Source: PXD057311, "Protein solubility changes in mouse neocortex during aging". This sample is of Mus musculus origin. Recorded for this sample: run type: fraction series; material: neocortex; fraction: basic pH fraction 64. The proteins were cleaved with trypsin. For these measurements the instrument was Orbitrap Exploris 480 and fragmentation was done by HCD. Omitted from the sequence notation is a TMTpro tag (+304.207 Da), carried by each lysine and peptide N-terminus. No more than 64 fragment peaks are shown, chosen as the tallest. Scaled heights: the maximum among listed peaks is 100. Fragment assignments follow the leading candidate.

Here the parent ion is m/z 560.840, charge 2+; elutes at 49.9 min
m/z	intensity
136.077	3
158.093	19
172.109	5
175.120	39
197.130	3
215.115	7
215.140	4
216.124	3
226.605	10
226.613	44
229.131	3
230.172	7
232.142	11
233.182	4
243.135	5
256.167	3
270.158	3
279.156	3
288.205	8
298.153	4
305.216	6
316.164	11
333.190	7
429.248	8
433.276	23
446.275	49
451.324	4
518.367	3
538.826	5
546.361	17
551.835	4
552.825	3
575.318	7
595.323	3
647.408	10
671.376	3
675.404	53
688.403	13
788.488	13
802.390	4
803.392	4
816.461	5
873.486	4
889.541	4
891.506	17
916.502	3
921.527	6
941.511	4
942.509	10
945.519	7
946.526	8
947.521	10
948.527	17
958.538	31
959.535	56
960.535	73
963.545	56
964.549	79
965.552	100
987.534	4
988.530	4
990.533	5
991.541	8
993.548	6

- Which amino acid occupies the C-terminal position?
  Arginine (R)

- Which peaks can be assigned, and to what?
  158.093 = y1-NH3 | 175.120 = y1 | 215.115 = y2-NH3 | 232.142 = y2 | 279.156 = y5-H2O²⁺ | 305.216 = tag ion | 316.164 = y3-NH3 | 333.190 = y3 | 429.248 = y4-NH3 | 433.276 = b1 | 446.275 = y4 | 518.367 = a2 | 546.361 = b2 | 551.835 = p-H2O²⁺ | 575.318 = y5 | 647.408 = a3 | 671.376 = y6-NH3 | 675.404 = b3 | 688.403 = y6 | 788.488 = b4 | 889.541 = b5

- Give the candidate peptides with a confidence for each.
  QLEITGR (prob. 99%)

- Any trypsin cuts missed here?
  Missed sites: 0.

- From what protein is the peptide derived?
  Syntaxin-1A (Stx1a, O35526), residues 152 to 158; number of other genes with the same peptide: 2.

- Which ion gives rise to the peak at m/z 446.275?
  The identity of the m/z 446.275 peak is y4: the last 4 residues (ITGR), charge 1+.

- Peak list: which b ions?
  b1, b2, b3, b4 and b5.